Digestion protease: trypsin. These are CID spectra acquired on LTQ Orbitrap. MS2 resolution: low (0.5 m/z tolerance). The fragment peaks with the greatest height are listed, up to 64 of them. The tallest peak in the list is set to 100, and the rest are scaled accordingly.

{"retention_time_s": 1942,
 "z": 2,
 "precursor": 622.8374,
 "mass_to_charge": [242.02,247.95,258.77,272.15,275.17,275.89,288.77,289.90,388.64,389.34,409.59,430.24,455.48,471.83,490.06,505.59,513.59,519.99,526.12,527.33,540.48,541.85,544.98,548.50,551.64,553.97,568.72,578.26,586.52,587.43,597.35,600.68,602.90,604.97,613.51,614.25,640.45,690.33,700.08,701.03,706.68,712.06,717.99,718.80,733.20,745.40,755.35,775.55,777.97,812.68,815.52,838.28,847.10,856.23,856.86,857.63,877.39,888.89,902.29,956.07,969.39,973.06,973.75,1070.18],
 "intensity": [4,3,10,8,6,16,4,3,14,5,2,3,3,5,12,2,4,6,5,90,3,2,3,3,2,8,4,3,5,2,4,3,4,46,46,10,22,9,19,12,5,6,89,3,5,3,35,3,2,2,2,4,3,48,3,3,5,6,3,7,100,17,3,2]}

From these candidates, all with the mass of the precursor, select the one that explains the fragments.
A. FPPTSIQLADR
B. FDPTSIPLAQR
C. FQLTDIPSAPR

Candidate C, FQLTDIPSAPR. Compare the matched b and y ions: 2 for A, 2 for B and 16 for C.

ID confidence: almost certain, 99%
Matched peaks: 272.15 = y2, 430.24 = y4, 527.33 = y5, 640.45 = y6, 755.35 = y7, 856.23 = y8, 969.39 = y9, 275.89 = b2, 490.06 = b4, 604.97 = b5, 717.99 = b6, 902.29 = b8, 973.06 = b9, 838.28 = y8-18, 258.77 = b2-17, 700.08 = b6-18, 247.95 = a2, 613.51 = parent-18(2+), 701.03 = b6-18 M+1, 718.80 = b6 M+1